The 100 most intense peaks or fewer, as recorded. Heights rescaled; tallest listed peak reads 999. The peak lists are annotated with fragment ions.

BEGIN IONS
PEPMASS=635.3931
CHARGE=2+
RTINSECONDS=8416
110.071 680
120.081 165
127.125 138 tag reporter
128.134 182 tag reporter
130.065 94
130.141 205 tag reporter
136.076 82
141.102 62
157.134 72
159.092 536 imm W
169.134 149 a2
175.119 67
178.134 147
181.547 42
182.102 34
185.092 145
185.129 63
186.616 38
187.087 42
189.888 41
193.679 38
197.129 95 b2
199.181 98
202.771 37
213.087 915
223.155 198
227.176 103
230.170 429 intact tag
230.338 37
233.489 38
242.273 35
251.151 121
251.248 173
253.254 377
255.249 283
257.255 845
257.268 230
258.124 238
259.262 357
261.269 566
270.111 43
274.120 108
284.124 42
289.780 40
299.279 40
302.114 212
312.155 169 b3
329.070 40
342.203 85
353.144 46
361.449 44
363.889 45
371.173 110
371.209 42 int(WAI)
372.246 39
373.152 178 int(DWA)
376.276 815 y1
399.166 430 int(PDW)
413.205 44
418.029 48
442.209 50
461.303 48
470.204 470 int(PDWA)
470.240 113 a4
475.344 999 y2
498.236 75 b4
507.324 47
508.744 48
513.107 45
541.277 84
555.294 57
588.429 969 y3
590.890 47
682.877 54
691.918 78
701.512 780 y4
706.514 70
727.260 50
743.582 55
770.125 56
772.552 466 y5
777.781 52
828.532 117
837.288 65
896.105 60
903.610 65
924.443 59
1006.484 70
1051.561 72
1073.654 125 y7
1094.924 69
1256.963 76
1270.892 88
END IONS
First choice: VPDWAIIVK(+229.16) - 99%
Formula: C59[13C]4H101N12[15N]O14 | Calculated monoisotopic mass: 1268.7695 Da | Error: +1.7 ppm | Bonds covered: 7 of 8 | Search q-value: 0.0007 | Neutral mass: 1268.772 Da | Order not fixed by the main ion series: V1-P2

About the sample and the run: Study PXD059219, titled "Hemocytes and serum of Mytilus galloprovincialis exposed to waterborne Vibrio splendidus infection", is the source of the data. The biological source of the sample is Mytilus galloprovincialis. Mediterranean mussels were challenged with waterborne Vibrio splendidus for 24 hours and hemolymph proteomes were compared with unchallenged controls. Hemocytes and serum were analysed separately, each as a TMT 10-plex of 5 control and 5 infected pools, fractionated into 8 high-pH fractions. Recorded for this sample: run type: fraction series; material: hemocytes; tmt mix: 5 control and 5 Vibrio splendidus infected pools; fraction: high pH fraction 6. Protein cleavage by trypsin. The mass spectrometer used for acquisition was LTQ Orbitrap Elite.